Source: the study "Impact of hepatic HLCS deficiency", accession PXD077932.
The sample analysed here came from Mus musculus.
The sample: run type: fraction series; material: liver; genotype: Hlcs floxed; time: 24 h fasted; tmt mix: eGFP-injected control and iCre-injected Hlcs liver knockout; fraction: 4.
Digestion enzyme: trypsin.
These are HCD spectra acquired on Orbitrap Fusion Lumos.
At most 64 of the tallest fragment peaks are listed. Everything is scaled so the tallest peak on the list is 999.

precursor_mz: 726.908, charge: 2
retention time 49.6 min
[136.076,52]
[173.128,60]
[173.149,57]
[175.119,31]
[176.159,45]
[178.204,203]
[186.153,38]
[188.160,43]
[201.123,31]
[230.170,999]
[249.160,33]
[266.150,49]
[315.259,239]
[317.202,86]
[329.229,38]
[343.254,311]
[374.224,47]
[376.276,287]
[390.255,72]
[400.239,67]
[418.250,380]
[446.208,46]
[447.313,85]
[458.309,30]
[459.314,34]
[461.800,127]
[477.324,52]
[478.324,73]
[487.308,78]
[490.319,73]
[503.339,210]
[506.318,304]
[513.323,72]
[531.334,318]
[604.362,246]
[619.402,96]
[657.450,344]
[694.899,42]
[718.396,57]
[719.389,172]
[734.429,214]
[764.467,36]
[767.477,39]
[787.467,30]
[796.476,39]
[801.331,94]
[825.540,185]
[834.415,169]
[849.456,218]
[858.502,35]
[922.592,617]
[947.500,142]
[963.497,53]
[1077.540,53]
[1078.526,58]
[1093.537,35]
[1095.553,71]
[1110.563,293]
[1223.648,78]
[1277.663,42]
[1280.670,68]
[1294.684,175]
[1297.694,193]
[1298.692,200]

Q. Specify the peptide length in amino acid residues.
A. It contains 8 residues.

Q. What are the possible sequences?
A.
  [+229.1629]-IYIDDNNK[+229.1629] - high

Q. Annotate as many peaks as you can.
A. 136.076 -> imm(Y) | 230.170 -> whole tag | 315.259 -> a1 | 343.254 -> b1 | 376.276 -> y1 | 478.324 -> a2 | 490.319 -> y2 | 506.318 -> b2 | 604.362 -> y3 | 619.402 -> b3 | 718.396 -> p-NH3++ | 719.389 -> y4 | 734.429 -> b4 | 834.415 -> y5 | 849.456 -> b5 | 947.500 -> y6 | 963.497 -> b6 | 1077.540 -> b7 | 1093.537 -> y7-NH3 | 1110.563 -> y7

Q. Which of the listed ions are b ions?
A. b1, b2, b3, b4, b5, b6 and b7.

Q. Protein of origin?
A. Phosphatidylinositol 5-phosphate 4-kinase type-2 alpha (Pip4k2a, O70172), residues 245 to 252.

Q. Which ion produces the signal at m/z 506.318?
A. Identity of m/z 506.318: b2 - the first 2 residues (IY), charge 1+.